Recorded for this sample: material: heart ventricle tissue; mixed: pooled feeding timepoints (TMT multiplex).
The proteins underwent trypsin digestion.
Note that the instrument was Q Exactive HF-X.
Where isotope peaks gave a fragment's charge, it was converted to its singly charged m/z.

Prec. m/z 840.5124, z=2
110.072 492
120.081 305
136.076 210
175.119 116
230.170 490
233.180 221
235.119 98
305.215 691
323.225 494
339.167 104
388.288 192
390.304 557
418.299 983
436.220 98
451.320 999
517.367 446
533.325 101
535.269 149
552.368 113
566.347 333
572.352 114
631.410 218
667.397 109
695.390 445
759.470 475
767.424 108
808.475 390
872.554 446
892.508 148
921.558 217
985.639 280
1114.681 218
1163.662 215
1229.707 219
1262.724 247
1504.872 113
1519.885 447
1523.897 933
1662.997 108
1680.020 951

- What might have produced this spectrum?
  [TMTpro]-IVNQLLEDK[TMTpro] [secure]

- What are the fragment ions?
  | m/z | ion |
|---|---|
| 305.22 | cleaved tag |
| 390.30 | a1 |
| 418.30 | b1 |
| 451.32 | y1 |
| 517.37 | b2 |
| 566.35 | y2 |
| 631.41 | b3 |
| 695.39 | y3 |
| 759.47 | b4 |
| 808.48 | y4 |
| 872.55 | b5 |
| 921.56 | y5 |
| 985.64 | b6 |
| 1114.68 | b7 |
| 1163.66 | y7 |
| 1229.71 | b8 |
| 1262.72 | y8 |
| 1680.02 | p |

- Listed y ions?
  y1, y2, y3, y4, y5, y7 and y8.

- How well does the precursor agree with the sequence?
  Taking 840.5130 as the calculated m/z, the error equals -0.7 ppm.